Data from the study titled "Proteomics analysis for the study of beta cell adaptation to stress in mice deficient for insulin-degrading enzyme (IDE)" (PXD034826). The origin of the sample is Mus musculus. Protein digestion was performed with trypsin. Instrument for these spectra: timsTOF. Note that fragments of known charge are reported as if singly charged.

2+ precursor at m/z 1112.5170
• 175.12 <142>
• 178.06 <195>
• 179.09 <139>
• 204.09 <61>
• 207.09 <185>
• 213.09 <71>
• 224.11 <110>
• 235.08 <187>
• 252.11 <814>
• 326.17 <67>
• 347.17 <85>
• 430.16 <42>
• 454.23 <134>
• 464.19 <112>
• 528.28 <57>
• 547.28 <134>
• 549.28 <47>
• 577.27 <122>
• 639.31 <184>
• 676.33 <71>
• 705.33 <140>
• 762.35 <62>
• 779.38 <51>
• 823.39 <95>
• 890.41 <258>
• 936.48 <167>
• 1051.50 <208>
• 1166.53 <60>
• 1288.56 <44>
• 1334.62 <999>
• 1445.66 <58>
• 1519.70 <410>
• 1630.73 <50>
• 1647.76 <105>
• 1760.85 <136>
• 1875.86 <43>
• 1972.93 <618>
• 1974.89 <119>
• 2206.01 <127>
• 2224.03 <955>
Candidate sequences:
1. (cam)-GHPDLQGQPADDIFESIGDR	0.65
2. GH(cam)PDLQGQPADDIFESIGDR	0.10
Same sequence; the site is what is uncertain.
Labelled peaks (top candidate): {"y1+": 175.12, "internal-PD": 213.09, "a2+": 224.11, "b2+": 252.11, "internal-PDL": 326.17, "y3+": 347.17, "internal-PDLQ": 454.23, "b4+": 464.19, "y5+": 547.28, "a5+": 549.28, "b5+": 577.27, "internal-PDLQGQ": 639.31, "y6+": 676.33, "b6+": 705.33, "b7+": 762.35, "y7+": 823.39, "b8+": 890.41, "y8+": 936.48, "y9+": 1051.50, "y10+": 1166.53, "b12+": 1288.56, "y12+": 1334.62, "y13-NH3+": 1445.66, "y14+": 1519.70, "y15-NH3+": 1630.73, "y15+": 1647.76, "y16+": 1760.85, "y17+": 1875.86, "y18+": 1972.93, "precursor+": 2224.03}